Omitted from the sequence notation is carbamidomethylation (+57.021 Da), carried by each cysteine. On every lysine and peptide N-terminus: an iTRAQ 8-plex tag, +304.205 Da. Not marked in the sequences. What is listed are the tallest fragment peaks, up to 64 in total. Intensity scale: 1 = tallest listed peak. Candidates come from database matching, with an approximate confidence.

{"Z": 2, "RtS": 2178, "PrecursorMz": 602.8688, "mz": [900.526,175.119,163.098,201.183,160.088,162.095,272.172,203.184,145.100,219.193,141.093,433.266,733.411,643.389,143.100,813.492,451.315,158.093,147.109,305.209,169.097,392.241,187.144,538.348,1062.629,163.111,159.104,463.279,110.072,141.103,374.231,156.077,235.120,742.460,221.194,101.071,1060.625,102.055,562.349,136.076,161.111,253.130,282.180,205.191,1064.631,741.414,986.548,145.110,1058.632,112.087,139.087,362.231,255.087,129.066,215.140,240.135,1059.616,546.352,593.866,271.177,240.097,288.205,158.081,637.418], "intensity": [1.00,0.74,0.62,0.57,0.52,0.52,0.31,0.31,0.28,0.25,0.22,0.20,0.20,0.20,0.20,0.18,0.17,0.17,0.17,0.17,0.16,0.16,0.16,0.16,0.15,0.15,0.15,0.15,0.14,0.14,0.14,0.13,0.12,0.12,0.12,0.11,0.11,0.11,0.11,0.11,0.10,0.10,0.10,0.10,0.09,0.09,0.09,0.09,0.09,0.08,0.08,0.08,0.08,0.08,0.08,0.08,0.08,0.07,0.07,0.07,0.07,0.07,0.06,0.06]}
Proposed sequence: SAVGNLALR
Probability correct: 99%
Molecular formula: C45[13C]7H93N16[15N]O15 | Error: -1.0 ppm | Share of listed intensity explained: 21% | Protein's organism: Homo sapiens
Fragment matches: 112.087 -> imm R-NH3; 158.093 -> y1-NH3; 175.119 -> y1; 271.177 -> y2-NH3; 288.205 -> y2; 305.209 -> intact tag; 392.241 -> b1; 463.279 -> b2; 562.349 -> b3; 593.866 -> precursor-H2O++; 643.389 -> y6; 733.411 -> b5; 742.460 -> y7; 813.492 -> y8

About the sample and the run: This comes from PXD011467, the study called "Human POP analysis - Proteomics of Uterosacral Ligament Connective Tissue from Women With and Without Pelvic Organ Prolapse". Derived from Homo sapiens. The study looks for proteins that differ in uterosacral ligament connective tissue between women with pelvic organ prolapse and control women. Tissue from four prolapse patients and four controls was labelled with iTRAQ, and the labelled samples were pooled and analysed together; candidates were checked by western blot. Conditions of this sample: material: uterosacral ligament connective tissue. Proteolysis was carried out with trypsin. Note that the instrument was Q Exactive.